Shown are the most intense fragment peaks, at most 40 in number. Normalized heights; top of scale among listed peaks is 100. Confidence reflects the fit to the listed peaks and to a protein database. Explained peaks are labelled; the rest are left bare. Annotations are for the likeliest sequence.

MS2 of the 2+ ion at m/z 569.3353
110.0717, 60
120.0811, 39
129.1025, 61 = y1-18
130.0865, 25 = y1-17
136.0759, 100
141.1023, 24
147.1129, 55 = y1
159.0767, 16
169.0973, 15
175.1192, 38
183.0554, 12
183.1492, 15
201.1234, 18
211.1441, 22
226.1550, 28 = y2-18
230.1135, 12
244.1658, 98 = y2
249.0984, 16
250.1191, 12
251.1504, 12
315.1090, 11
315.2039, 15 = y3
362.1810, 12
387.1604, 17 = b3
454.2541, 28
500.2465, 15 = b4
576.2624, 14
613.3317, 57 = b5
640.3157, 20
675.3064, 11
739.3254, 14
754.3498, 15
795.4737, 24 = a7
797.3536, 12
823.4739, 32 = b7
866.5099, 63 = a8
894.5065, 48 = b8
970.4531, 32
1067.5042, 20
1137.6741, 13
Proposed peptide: RDDLLPLAPK
Confidence: very strong
Modified residues: none; Monoisotopic mass: 1136.6554 Da; Precursor mass error: +0.6 ppm; Matched intensity: 47%; Bond coverage: 6 of 9; Precursor neutral mass: 1136.656 Da

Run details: The study covers Spodoptera frugiperda and Trichoplusia ni. Sample conditions: strain: Sf21; material: cells; extract: tryptic peptides, high pH reversed-phase prefractionated; method: MaxQuant Andromeda peak list, HCD FTMS. Proteins were proteolysed with trypsin. Multiply charged fragments may be listed at their singly charged m/z, since the data were charge-deconvoluted.